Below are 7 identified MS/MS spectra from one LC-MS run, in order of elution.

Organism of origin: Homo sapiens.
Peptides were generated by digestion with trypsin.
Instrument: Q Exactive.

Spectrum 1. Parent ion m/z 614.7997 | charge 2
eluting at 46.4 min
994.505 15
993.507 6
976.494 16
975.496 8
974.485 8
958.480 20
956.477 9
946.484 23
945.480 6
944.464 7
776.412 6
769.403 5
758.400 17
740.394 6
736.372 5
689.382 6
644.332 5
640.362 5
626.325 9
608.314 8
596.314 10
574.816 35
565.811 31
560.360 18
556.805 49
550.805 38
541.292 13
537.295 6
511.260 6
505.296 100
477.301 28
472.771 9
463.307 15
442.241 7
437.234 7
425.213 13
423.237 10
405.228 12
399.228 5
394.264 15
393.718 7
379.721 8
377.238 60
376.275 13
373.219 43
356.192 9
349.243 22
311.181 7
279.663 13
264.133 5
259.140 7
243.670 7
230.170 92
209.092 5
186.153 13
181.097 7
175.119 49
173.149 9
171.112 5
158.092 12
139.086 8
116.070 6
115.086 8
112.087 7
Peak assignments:
112.09 immonium R-NH3
158.09 y1-NH3
175.12 y1
230.17 cleaved tag
259.14 y2-NH3
349.24 a1
356.19 y3-NH3
373.22 y3
377.24 b1
442.24 y4-H3PO4
477.30 a2
505.30 b2
565.81 parent-H3PO4++
626.33 y6-H3PO4
689.38 b4
758.40 b5-H3PO4
Peptide: (+229.16)-FQPSS(+79.97)PTR (confidence 98%)
Modified residues: a TMT 6/10/11-plex tag on the N-terminus and phosphorylation on S5; Bonds covered: 5 of 7; Protein match: General transcription factor 3C polypeptide 2 (GTF3C2, Q8WUA4); Location: 889-896; Species: Homo sapiens

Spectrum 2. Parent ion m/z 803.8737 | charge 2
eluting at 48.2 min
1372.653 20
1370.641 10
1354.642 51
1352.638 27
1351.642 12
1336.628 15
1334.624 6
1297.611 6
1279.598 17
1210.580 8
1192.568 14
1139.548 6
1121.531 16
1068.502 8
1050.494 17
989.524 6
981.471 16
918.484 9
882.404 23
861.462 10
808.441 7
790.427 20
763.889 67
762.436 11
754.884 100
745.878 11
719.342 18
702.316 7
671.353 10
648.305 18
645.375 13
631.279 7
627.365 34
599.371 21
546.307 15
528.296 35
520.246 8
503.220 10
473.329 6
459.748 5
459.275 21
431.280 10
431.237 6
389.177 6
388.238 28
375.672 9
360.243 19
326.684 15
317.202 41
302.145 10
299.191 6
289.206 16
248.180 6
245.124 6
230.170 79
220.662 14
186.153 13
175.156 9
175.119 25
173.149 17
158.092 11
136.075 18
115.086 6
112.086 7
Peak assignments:
112.09 immonium R-NH3
136.08 immonium Y
158.09 y1-NH3
175.12 y1
230.17 cleaved tag
245.12 y2-NH3
289.21 a1
302.15 y3-NH3
317.20 b1
360.24 a2
388.24 b2
389.18 y4-NH3
431.28 a3
459.28 b3
503.22 y6-NH3
520.25 y6
528.30 b4-H3PO4
627.37 b5-H3PO4
631.28 y8-NH3
648.31 y8
702.32 y9-NH3
719.34 y9
754.88 parent-H3PO4++
790.43 b6-H3PO4
861.46 b7-H3PO4
882.40 y10
918.48 b8-H3PO4
981.47 y11
989.52 b9-H3PO4
1050.49 y12-H3PO4
1121.53 y13-H3PO4
1192.57 y14-H3PO4
Peptide: (+229.16)-SAAS(+79.97)VYAGAGGSGSR (confidence 99%)
Modified residues: a TMT 6/10/11-plex tag on the N-terminus and phosphorylation on S4; Bonds covered: 9 of 14; Protein match: Keratin, type I cytoskeletal 18 (KRT18, P05783); Location: 31-45; Species: Homo sapiens

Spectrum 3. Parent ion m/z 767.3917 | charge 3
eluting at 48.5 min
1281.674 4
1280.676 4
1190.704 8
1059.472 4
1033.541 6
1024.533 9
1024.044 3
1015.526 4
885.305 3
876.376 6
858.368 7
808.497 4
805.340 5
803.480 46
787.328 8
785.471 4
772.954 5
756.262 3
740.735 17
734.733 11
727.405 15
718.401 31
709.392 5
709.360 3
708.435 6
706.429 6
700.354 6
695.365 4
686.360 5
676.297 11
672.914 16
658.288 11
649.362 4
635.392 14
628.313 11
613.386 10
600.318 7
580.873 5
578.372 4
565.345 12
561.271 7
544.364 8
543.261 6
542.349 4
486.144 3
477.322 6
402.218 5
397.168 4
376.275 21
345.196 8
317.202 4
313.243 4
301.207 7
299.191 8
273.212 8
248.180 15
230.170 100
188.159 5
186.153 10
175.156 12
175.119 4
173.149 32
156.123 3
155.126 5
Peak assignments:
230.17 cleaved tag
376.28 y1
397.17 b1
477.32 y2
542.35 PSK(+229.16) internal
543.26 b3-H3PO4
578.37 y3
580.87 y7++
613.39 APSK(+229.16) internal
635.39 y4
658.29 b4-H3PO4
672.91 y9++
700.35 b9-H3PO4++
706.43 y5
708.44 y10++
734.73 parent-H3PO4+++
756.26 b4
772.95 y11++
785.47 y6-H2O
787.33 b5-H3PO4
803.48 y6
858.37 b6-H3PO4
885.31 b5
Peptide: (+229.16)-S(+79.97)EDDEAPSK(+229.16)PAGTTK(+229.16) (confidence 98%)
Modified residues: a TMT 6/10/11-plex tag on the N-terminus, phosphorylation on S1, a TMT 6/10/11-plex tag on K9 and a TMT 6/10/11-plex tag on K15; Bonds covered: 11 of 14; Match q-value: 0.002; Protein match: Nucleolar and coiled-body phosphoprotein 1 (NOLC1, Q14978); Location: 371-385; Species: Homo sapiens

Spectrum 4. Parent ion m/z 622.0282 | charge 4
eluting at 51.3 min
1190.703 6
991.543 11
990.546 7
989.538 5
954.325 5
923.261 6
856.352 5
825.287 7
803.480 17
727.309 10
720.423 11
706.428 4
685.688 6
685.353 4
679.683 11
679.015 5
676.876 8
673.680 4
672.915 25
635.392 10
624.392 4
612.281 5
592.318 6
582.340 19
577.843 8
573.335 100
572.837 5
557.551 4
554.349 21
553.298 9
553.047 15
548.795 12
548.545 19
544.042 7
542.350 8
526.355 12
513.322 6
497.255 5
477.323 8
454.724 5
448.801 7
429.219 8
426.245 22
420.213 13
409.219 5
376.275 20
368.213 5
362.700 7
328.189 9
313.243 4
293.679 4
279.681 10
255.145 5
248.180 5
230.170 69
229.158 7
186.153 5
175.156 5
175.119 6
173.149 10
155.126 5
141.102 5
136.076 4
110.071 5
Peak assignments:
136.08 immonium Y
229.16 b2++
230.17 cleaved tag
293.68 b3++
328.19 b4-H3PO4++
376.28 y1
448.80 y3++
513.32 y4++
577.84 y5++
676.88 y7-H3PO4++
Peptide: (+229.16)-ARES(+79.97)S(+79.97)DS(+79.97)EEEYK(+229.16)K(+229.16) (confidence 85%); alternatively something unlisted (confidence 15%)
Modified residues: a TMT 6/10/11-plex tag on the N-terminus, phosphorylation on S4, phosphorylation on S5, phosphorylation on S7, a TMT 6/10/11-plex tag on K12 and a TMT 6/10/11-plex tag on K13; Bonds covered: 6 of 12; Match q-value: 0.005; Protein match: Histone-lysine N-methyltransferase SETD2 (SETD2, Q9BYW2); Location: 455-467; Species: Homo sapiens

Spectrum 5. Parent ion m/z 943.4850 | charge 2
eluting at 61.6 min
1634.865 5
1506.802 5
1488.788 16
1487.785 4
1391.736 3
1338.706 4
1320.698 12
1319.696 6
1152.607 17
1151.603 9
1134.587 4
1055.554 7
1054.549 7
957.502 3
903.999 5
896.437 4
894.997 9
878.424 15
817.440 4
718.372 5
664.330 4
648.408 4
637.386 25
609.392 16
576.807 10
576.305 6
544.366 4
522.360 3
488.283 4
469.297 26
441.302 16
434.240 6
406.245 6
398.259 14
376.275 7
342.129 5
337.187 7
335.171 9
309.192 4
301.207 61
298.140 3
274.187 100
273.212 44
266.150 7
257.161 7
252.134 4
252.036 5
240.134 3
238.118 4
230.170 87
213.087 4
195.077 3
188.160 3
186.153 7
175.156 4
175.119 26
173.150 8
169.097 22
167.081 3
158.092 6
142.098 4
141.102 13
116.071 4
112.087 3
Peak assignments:
112.09 immonium R-NH3
141.10 PA-CO internal
158.09 y1-NH3
169.10 PA internal
175.12 y1
230.17 cleaved tag
240.13 APA internal
252.13 PPG internal
257.16 y2-NH3
266.15 PAP internal
273.21 a1
274.19 y2
301.21 b1
337.19 PAPA internal
398.26 b2
434.24 PAPAP internal
441.30 a3
469.30 b3
488.28 y4
576.31 y11-H3PO4++
609.39 a5
637.39 b5
957.50 y9-H3PO4
1054.55 y10-H3PO4
1055.55 y10-H3PO4 isotope
1151.60 y11-H3PO4
1319.70 y13-H3PO4
1487.79 y15-H3PO4
Peptide: (+229.16)-APAPAPPGTVT(+79.97)Q(+0.98)VDVR (confidence 85%); alternatively something unlisted (confidence 15%)
Modified residues: a TMT 6/10/11-plex tag on the N-terminus, phosphorylation on T11 and deamidation on Q12; Bonds covered: 7 of 15; Protein match: Epidermal growth factor receptor kinase substrate 8 (EPS8, Q12929); Location: 215-230; Species: Homo sapiens

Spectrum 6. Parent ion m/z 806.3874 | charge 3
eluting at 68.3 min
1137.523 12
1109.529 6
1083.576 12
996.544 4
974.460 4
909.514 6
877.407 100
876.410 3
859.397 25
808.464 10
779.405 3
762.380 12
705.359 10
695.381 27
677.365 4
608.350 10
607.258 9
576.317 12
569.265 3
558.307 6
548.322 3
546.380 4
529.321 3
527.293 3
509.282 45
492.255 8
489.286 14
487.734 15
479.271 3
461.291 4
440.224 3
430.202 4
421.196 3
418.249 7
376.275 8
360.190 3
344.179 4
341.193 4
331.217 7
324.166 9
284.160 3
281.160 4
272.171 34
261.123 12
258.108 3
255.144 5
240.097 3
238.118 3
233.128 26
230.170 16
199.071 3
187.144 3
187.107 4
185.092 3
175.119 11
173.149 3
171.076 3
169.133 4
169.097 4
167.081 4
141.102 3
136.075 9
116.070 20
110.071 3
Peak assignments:
136.08 immonium Y
141.10 PA-CO internal
169.10 PA internal
175.12 y1
187.11 VS internal
230.17 cleaved tag
233.13 PY-CO internal
255.14 y2-NH3
261.12 PY internal
272.17 y2
284.16 SVP internal
331.22 b1
341.19 y3-H3PO4
360.19 PYV internal
418.25 b2
461.29 a3
489.29 b3
509.28 y5-H3PO4
548.32 a4
558.31 b4-H2O
576.32 b4
607.26 y5
608.35 y6-H3PO4
677.37 a5
695.38 y7-H3PO4
705.36 b5
762.38 b6
808.46 y8-H3PO4
859.40 b7-NH3
909.51 y9-H3PO4
996.54 y10-H3PO4
1083.58 y11-H3PO4
Peptide: (+229.16)-TSASEGNPYVSSTLSVPAS(+79.97)PR as its M+1 isotope (confidence 99%)
Modified residues: a TMT 6/10/11-plex tag on the N-terminus and phosphorylation on S19; Bonds covered: 9 of 20; Protein match: Pleckstrin homology-like domain family B member 2 (PHLDB2, Q86SQ0); Location: 316-336; Species: Homo sapiens

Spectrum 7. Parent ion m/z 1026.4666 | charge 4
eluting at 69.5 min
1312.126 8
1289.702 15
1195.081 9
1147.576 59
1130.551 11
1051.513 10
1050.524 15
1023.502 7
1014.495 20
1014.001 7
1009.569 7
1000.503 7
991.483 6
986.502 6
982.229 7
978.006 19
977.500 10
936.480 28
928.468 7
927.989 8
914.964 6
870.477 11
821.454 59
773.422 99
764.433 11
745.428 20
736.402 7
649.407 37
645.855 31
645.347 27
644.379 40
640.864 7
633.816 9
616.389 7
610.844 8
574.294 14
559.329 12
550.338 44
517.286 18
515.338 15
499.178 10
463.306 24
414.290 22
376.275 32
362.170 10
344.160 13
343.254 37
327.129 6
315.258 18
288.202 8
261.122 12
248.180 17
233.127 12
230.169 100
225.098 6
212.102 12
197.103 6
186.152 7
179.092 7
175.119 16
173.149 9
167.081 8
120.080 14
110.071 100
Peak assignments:
110.07 immonium H
120.08 immonium F
197.10 SH-CO internal
212.10 PN internal
225.10 SH internal
230.17 cleaved tag
233.13 PY-CO internal
261.12 PY internal
315.26 a1
327.13 PNN(+0.98) internal
343.25 b1
344.16 PYT-H2O internal
362.17 PYT internal
376.28 y1
414.29 b2
463.31 y2
499.18 PNN(+0.98)GD internal
515.34 b3
550.34 y3
574.29 y9++
610.84 b9++
616.39 a4
633.82 y10-H2O++
644.38 b4
649.41 y4
745.43 a5
764.43 y5
773.42 b5
821.45 y6
870.48 b6
936.48 y7
1050.52 y8
1130.55 y9-NH3
1147.58 y9
1289.70 b10-H3PO4
Peptide: (+229.16)-LATEEPPPRS(+79.97)PPES(+79.97)ESEPYTFSHPNN(+0.98)GDVSSK(+229.16) as its M+1 isotope (confidence 90%)
Modified residues: a TMT 6/10/11-plex tag on the N-terminus, phosphorylation on S10, phosphorylation on S14, deamidation on N26 and a TMT 6/10/11-plex tag on K32; Bonds covered: 16 of 31; Protein match: CUB domain-containing protein 1 (CDCP1, Q9H5V8); Location: 788-819; Species: Homo sapiens